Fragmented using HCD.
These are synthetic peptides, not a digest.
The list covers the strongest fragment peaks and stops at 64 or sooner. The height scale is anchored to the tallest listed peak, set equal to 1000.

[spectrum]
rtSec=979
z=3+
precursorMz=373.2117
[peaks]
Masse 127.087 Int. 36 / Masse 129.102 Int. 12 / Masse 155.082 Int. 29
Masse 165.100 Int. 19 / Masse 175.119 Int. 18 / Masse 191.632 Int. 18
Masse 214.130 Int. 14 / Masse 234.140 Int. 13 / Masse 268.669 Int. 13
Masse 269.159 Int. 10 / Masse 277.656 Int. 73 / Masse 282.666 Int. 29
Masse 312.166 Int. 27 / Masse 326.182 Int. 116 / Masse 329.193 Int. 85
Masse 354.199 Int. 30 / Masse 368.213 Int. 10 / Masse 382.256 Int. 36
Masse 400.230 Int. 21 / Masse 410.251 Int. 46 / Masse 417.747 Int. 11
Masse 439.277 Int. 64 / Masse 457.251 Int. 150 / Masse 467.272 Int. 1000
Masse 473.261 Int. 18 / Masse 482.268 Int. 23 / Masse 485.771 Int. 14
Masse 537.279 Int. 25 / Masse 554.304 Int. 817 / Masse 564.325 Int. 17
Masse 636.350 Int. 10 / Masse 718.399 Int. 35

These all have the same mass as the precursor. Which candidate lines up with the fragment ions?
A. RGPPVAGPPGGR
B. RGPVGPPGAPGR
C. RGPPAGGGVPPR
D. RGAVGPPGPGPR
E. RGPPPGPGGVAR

B, peptide RGPVGPPGAPGR. How many b and y ions match? 2 for A, 15 for B, 2 for C, 4 for D and 2 for E.

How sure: almost certain
Fragment ions:
mz,ion
175.119,y1
329.193,y3
165.100,y3^2+
400.230,y4
457.251,y5
554.304,y6
277.656,y6^2+
326.182,y7^2+
214.130,b2
410.251,b4
467.272,b5
234.140,b5^2+
564.325,b6
282.666,b6^2+
718.399,b8
312.166,y3-NH3
537.279,y6-NH3
382.256,a4
439.277,a5
127.087,GP-CO internal
155.082,GP internal